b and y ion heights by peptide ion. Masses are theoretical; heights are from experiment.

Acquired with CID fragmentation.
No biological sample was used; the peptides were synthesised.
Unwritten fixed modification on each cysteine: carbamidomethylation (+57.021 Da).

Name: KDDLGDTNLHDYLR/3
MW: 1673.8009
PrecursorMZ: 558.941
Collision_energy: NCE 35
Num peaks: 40
175.119 21 y1
180.082 2 b3++
226.137 23 y3++
244.129 27 b2
265.134 1 b5++
288.203 17 y2
352.180 196 y5++
359.156 47 b3
373.172 4 b7++
408.722 88 y6++
430.193 5 b8++
451.266 156 y3
465.743 39 y7++
472.240 31 b4
486.735 12 b9++
516.267 402 y8++
529.262 15 b5
566.293 232 y4
573.781 35 y9++
602.291 171 y10++
612.778 52 b11++
644.289 192 b6
658.833 340 y11++
694.310 30 b12++
703.352 310 y5
716.347 349 y12++
745.336 16 b7
750.852 18 b13++
773.860 999 y13++
816.436 52 y6
859.379 84 b8
930.479 21 y7
972.463 66 b9
1031.527 24 y8
1109.522 1 b10
1146.554 7 y9
1203.575 16 y10
1224.549 1 b11
1316.659 1 y11
1387.612 1 b12

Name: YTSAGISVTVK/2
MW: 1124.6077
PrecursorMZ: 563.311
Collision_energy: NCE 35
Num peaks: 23
246.181 17 y2
265.118 247 b2
267.168 17 y5++
347.229 61 y3
352.150 19 b3
352.221 19 y7++
387.740 12 y8++
423.187 69 b4
431.256 77 y9++
446.297 67 y4
480.209 77 b5
481.779 45 y10++
533.329 364 y5
593.293 112 b6
646.413 125 y6
680.325 41 b7
703.435 450 y7
774.472 141 y8
779.393 37 b8
861.504 999 y9
880.441 11 b9
962.552 58 y10
979.509 30 b10

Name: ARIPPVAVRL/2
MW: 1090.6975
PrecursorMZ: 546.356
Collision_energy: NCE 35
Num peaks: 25
228.146 384 b2
268.171 13 b5++
279.192 20 y5++
288.203 39 y2
317.705 9 b6++
327.719 110 y6++
341.230 182 b3
353.224 86 b7++
376.245 516 y7++
387.271 495 y3
402.758 51 b8++
432.787 26 y8++
438.282 20 b4
458.309 79 y4
480.809 840 b9++
510.837 43 y9++
535.335 13 b5
557.377 44 y5
634.404 166 b6
654.430 182 y6
705.441 279 b7
751.482 999 y7
804.509 219 b8
864.567 556 y8
960.610 25 b9

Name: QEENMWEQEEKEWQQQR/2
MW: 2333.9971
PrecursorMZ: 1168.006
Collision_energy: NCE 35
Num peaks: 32
387.151 15 b3
431.236 141 y3
501.194 9 b4
559.295 310 y4
632.234 129 b5
694.831 50 y10++
731.301 5 b11++
745.374 999 y5
759.353 41 y11++
818.314 60 b6
874.417 820 y6
888.862 6 b13++
917.912 208 y13++
947.356 109 b7
952.891 18 b14++
1002.512 665 y7
1039.455 472 y15++
1075.415 63 b8
1080.950 8 b16++
1131.554 457 y8
1204.458 86 b9
1260.597 367 y9
1333.500 80 b10
1388.655 510 y10
1461.595 55 b11
1517.698 394 y11
1590.638 117 b12
1703.777 142 y12
1776.717 70 b13
1834.818 31 y13
1904.776 32 b14
1948.861 11 y14

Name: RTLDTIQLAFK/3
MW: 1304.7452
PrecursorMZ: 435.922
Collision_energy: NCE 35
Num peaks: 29
147.113 43 y1
183.113 6 y3++
186.124 3 b3++
239.655 23 y4++
258.156 5 b2
294.161 165 b5++
294.181 165 y2
303.684 224 y5++
350.703 380 b6++
360.226 62 y6++
365.218 160 y3
371.240 17 b3
410.750 30 y7++
414.732 250 b7++
468.263 11 y8++
471.274 233 b8++
478.302 320 y4
486.267 54 b4
506.793 300 b9++
580.327 109 b10++
587.315 425 b5
606.361 999 y5
700.399 130 b6
719.445 19 y6
820.493 4 y7
828.457 23 b7
941.541 1 b8
1012.579 2 b9
1159.647 1 b10

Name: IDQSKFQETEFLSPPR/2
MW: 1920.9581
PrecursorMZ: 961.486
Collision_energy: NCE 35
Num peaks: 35
272.172 14 y2
357.177 37 b3
369.224 449 y3
444.209 78 b4
456.257 459 y4
538.275 9 y9++
539.264 11 b9++
569.341 155 y5
572.304 86 b5
602.304 22 y10++
675.838 10 y11++
716.409 357 y6
719.372 208 b6
739.886 177 y12++
777.378 13 b13++
783.402 225 y13++
845.452 164 y7
847.431 797 b7
874.430 17 b15++
904.944 183 y15++
946.499 442 y8
976.473 97 b8
1075.542 348 y9
1077.521 84 b9
1203.600 579 y10
1206.564 148 b10
1350.669 999 y11
1353.632 76 b11
1466.716 249 b12
1478.764 79 y12
1553.748 429 b13
1565.796 48 y13
1650.801 37 b14
1693.854 3 y14
1747.854 7 b15

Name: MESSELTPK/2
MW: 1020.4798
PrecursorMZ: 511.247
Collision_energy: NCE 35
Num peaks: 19
147.113 4 y1
244.166 144 y2
261.090 298 b2
294.174 1 y5++
337.690 2 y6++
345.213 130 y3
348.122 39 b3
381.206 10 y7++
435.154 8 b4
445.727 5 y8++
458.297 46 y4
564.197 20 b5
587.340 32 y5
674.372 83 y6
677.281 63 b6
761.404 999 y7
778.329 85 b7
875.382 7 b8
890.447 169 y8

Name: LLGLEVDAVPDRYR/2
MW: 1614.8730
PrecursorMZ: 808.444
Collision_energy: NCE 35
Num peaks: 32
227.175 4 b2
284.197 69 b3
338.182 239 y2
397.281 50 b4
438.738 633 y7++
494.283 628 y3
496.251 97 y8++
526.324 72 b5
545.786 266 y9++
609.310 78 y4
610.307 52 y10++
625.392 64 b6
666.849 61 y11++
695.360 326 y12++
706.363 195 y5
721.388 30 b13++
740.419 378 b7
751.902 58 y13++
805.432 1 y6
811.456 68 b8
876.469 999 y7
910.524 161 b9
991.496 66 y8
1007.577 4 b10
1090.564 46 y9
1122.604 68 b11
1219.607 23 y10
1278.705 54 b12
1332.691 1 y11
1389.712 12 y12
1441.769 100 b13
1502.796 1 y13

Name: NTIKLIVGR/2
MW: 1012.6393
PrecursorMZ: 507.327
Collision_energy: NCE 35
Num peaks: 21
175.119 57 y1
216.098 173 b2
232.140 97 y2
329.182 183 b3
331.209 226 y3
342.226 1 b6++
343.240 105 y6++
391.760 5 b7++
399.782 297 y7++
420.271 5 b8++
444.293 519 y4
450.305 169 y8++
457.277 28 b4
557.377 999 y5
570.361 131 b5
683.445 55 b6
685.472 905 y6
782.513 48 b7
798.556 267 y7
839.535 61 b8
899.604 2 y8

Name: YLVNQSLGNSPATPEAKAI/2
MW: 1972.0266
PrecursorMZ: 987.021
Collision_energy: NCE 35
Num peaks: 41
277.155 4 b2
331.234 48 y3
376.223 21 b3
402.271 95 y4
449.256 1 y9++
490.266 22 b4
531.314 16 y5
549.793 4 y11++
578.304 2 y12++
618.325 59 b5
628.366 999 y6
678.362 11 y14++
705.357 42 b6
729.414 303 y7
742.391 24 y15++
799.413 142 y16++
800.451 113 y8
818.441 100 b7
848.947 137 y17++
875.462 29 b8
885.955 11 b17++
897.504 518 y9
905.489 38 y18++
984.536 1 y10
989.505 7 b9
1076.537 242 b10
1098.579 98 y11
1155.600 458 y12
1173.590 8 b11
1244.627 137 b12
1268.684 146 y13
1345.675 523 b13
1355.717 214 y14
1442.727 7 b14
1483.775 47 y15
1571.770 43 b15
1597.818 50 y16
1642.807 45 b16
1696.886 11 y17
1770.902 1 b17
1809.970 1 y18

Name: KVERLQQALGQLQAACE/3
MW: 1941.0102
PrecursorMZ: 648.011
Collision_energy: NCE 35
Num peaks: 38
228.171 3 b2
257.161 2 b4++
308.091 298 y2
313.703 3 b5++
357.213 2 b3
377.732 12 b6++
379.128 72 y3
441.761 13 b7++
450.165 109 y4
477.280 43 b8++
513.314 5 b4
533.822 217 b9++
562.333 31 b10++
578.224 69 y5
626.362 128 b11++
626.398 128 b5
682.904 121 b12++
691.308 64 y6
746.933 337 b13++
754.457 12 b6
782.452 305 b14++
793.409 9 y14++
817.970 999 b15++
857.931 7 y15++
876.388 69 y8
882.516 3 b7
897.986 953 b16++
907.465 17 y16++
953.553 3 b8
989.472 24 y9
1060.509 11 y10
1066.637 4 b9
1123.658 1 b10
1188.568 6 y11
1251.717 1 b11
1316.626 1 y12
1364.801 1 b12
1429.710 1 y13

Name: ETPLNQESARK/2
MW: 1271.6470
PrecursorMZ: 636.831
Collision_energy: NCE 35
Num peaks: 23
231.098 7 b2
303.214 9 y2
328.150 2 b3
374.251 9 y3
416.717 22 y7++
441.234 4 b4
461.283 57 y4
473.259 11 y8++
521.786 999 y9++
555.277 17 b5
563.778 17 b10++
572.309 167 y10++
590.326 47 y5
683.336 7 b6
718.384 36 y6
812.378 7 b7
832.427 59 y7
899.411 4 b8
945.511 9 y8
970.448 5 b9
1042.564 75 y9
1126.549 20 b10
1143.612 2 y10